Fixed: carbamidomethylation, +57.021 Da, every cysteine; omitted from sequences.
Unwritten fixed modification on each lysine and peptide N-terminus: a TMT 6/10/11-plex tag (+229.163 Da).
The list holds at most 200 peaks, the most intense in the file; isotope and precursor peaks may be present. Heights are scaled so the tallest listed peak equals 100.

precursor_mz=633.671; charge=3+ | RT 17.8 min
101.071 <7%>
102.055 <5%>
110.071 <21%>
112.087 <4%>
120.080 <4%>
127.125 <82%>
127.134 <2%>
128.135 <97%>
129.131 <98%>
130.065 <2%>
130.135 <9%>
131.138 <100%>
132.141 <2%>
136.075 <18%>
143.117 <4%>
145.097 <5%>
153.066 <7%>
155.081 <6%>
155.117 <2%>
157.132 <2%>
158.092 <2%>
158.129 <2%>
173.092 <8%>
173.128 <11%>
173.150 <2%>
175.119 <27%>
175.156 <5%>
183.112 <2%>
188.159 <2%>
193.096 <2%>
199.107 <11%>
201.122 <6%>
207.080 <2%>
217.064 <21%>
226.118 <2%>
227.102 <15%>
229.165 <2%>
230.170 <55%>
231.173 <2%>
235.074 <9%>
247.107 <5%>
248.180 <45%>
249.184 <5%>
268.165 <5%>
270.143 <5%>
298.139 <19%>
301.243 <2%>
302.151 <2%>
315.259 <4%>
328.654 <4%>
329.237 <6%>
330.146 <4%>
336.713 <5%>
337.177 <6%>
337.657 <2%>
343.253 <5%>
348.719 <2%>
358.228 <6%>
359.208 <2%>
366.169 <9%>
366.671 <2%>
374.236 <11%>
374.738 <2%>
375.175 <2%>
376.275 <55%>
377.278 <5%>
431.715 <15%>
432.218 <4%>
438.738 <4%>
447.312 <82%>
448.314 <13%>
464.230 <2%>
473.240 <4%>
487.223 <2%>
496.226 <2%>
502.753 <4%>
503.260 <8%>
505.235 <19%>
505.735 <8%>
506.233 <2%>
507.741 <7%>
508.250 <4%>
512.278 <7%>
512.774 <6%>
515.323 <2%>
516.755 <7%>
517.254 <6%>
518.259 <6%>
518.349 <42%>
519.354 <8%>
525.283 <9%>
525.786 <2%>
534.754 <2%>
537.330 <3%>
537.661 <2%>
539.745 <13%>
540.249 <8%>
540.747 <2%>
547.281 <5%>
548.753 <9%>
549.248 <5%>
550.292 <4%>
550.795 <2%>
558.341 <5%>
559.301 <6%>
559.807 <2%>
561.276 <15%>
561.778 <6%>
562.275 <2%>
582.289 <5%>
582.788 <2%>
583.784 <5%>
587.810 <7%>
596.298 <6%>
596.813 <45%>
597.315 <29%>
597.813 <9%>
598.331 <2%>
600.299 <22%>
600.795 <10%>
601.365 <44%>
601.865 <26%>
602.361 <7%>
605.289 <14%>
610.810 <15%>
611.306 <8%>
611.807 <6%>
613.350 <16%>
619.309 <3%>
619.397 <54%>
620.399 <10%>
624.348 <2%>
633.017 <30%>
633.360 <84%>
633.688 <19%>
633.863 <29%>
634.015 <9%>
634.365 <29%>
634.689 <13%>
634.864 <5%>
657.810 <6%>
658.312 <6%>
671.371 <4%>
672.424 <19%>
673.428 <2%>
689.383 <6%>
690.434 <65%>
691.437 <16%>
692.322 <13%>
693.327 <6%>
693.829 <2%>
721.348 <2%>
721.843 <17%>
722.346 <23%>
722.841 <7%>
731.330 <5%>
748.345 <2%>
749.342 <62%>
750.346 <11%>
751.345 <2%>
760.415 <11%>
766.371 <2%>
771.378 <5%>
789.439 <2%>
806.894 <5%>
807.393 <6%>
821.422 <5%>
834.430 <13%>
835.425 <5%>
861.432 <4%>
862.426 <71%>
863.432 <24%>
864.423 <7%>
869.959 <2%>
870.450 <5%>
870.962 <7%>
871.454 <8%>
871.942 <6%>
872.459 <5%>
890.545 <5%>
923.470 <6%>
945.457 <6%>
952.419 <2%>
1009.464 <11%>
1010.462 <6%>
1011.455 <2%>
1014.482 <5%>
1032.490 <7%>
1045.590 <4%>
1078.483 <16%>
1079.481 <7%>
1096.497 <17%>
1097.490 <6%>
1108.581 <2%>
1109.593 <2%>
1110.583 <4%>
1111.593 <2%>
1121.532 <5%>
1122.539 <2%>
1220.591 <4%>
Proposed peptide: QCSSGLM(ox)SIATAAK (99%)
Formula: C73[13C]8H141N19[15N]2O26S2; Theoretical neutral mass: 1898.0007 Da; Share of listed intensity explained: 47%; Cleavages seen: 12 of 13; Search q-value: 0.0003; Measured neutral mass: 1897.991 Da
Marked peaks: immonium Q (101.071), reporter (127.125), reporter (127.134), reporter (128.135), reporter (129.131), reporter (130.135), reporter (131.138), reporter isotope (132.141), cleaved tag (230.170), cleaved tag isotope (231.173), y5-H2O++ (336.713), b1+ (358.228), y1+ (376.275), y1+ isotope (377.278), y2+ (447.312), y2+ isotope (448.314), y3+ (518.349), y3+ isotope (519.354), b3+ (605.289), y4+ (619.397), y4+ isotope (620.399), y5-H2O+ (672.424), y5-H2O+ isotope (673.428), y5+ (690.434), y5+ isotope (691.437), b4+ (692.322), b4+ isotope (693.327), a5+ (721.348), b5-H2O+ (731.330), b5+ (749.342), b5+ isotope (750.346), b5+ 2nd isotope (751.345), a6+ (834.430), b6+ (862.426), b6+ isotope (863.432), y7+ (890.545), b7-CH4SO+ (945.457), b7+ (1009.464), b7+ isotope (1010.462), b8-CH4SO+ (1032.490), b8-H2O+ (1078.483), b8-H2O+ isotope (1079.481), b8+ (1096.497)

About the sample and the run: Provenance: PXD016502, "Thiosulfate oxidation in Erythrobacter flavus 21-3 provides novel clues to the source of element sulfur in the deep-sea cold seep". Source species: Qipengyuania flava. The sample: strain: 21-3; genome: CP032228; material: cells; genotype: wild type; medium: 2216E marine broth in artificial seawater. The peptides result from digestion with trypsin. Spectra were recorded on Q Exactive Plus using HCD fragmentation.